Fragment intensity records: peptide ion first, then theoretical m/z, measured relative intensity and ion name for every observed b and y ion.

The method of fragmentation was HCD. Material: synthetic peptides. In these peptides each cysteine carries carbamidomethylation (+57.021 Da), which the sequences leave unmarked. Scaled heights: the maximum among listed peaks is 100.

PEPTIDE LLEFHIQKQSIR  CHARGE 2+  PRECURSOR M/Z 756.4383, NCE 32
175.119,56% y1
227.175,44% b2
356.218,31% b3
375.235,12% y3
503.294,19% y4
505.295,62% b8^2
578.833,62% y9^2
631.389,31% y5
640.345,38% b5
643.354,50% y10^2
699.896,31% y11^2
753.429,19% b6
759.447,100% y6
872.531,88% y7
1009.590,69% y8
1156.659,25% y9
1285.701,19% y10

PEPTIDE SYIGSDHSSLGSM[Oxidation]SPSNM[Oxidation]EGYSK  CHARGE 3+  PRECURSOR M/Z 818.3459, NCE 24
147.113,5% y1
234.145,26% y2
251.103,68% b2
364.187,13% b3
397.208,6% y3
421.208,3% b4
454.230,13% y4
514.721,100% y9^2
552.751,2% b11^2
558.237,28% y10^2
583.272,8% y5
596.267,6% b12^2
631.755,12% y11^2
669.785,13% b13^2
675.271,6% y12^2
703.782,11% y13^2
713.301,19% b14^2
730.308,9% y6
760.326,7% b7
761.828,2% b15^2
805.344,2% b16^2
844.351,11% y7
847.358,4% b8
862.365,2% b17^2
915.885,3% y17^2
931.383,15% y8
934.390,7% b9
935.883,5% b18^2
973.399,3% y18^2
1000.404,3% b19^2
1016.915,6% y19^2
1028.435,99% y9
1028.915,3% b20^2
1045.426,59% y20^2
1047.474,22% b10
1101.968,55% y21^2
1104.496,16% b11
1110.446,3% b21^2
1115.467,40% y10
1191.528,15% b12
1262.503,5% y11
1338.563,9% b13
1349.535,1% y12
1406.556,4% y13
1425.595,18% b14

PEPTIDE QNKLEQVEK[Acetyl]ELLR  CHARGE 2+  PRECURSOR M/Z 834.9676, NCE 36
175.119,36% y1
243.109,6% b2
288.203,6% y2
371.198,5% b6^2
401.287,17% y3
530.330,9% y4
700.435,26% y5
829.478,36% y6
928.546,45% y7
1056.605,56% y8
1185.647,100% y9
1298.731,62% y10
1426.826,11% y11

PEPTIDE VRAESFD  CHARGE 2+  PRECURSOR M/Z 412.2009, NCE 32
134.045,67% y1
256.177,6% b2
281.113,8% y2
456.257,49% b4
543.289,100% b5
690.357,24% b6